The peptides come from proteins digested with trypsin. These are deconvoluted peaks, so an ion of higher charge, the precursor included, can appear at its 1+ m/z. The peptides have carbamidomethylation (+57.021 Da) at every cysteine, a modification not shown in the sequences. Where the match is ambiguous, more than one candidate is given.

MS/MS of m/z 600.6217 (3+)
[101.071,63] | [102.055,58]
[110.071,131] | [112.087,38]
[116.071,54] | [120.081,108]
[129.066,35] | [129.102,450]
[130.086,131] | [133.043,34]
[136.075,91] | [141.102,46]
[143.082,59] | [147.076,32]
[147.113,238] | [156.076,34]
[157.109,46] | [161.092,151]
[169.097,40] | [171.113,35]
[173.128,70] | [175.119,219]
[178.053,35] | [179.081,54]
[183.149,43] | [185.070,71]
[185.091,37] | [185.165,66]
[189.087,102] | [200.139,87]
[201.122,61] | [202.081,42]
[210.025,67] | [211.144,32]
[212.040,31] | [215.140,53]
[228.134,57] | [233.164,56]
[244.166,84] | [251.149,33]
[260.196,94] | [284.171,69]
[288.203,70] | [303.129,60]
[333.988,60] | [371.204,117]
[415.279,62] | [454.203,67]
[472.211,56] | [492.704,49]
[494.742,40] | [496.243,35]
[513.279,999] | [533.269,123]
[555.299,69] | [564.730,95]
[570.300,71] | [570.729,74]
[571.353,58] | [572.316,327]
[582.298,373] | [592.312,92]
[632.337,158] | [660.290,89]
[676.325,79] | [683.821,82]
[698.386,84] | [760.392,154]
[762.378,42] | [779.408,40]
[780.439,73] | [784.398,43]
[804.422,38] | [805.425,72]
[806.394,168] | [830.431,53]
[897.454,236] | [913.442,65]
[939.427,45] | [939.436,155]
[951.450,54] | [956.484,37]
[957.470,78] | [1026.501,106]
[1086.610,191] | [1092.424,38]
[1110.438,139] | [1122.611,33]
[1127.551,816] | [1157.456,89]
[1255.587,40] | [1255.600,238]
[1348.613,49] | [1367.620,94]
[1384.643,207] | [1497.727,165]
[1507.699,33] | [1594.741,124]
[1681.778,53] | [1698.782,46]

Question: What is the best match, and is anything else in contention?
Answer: {"TSNLETQEHQVSEAAR": 0.99}

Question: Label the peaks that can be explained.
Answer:
- 175.119: y1
- 533.269: y5
- 632.337: y6
- 760.392: y7
- 897.454: y8
- 1026.501: y9
- 1255.600: y11
- 1384.643: y12
- 1497.727: y13
- 806.394: y14²⁺
- 1698.782: y15
- 189.087: b2
- 303.129: b3
- 157.109: y1-H2O
- 1367.620: y12-NH3
- 683.821: y12-H2O²⁺
- 1594.741: y14-NH3
- 1681.778: y15-NH3
- 161.092: a2
- 101.071: Imm-Q
- 102.055: Imm-E
- 110.071: Imm-H
- 112.087: Imm-R-NH3

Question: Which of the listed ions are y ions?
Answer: y1, y5, y6, y7, y8, y9, y11, y12, y13, y14 and y15.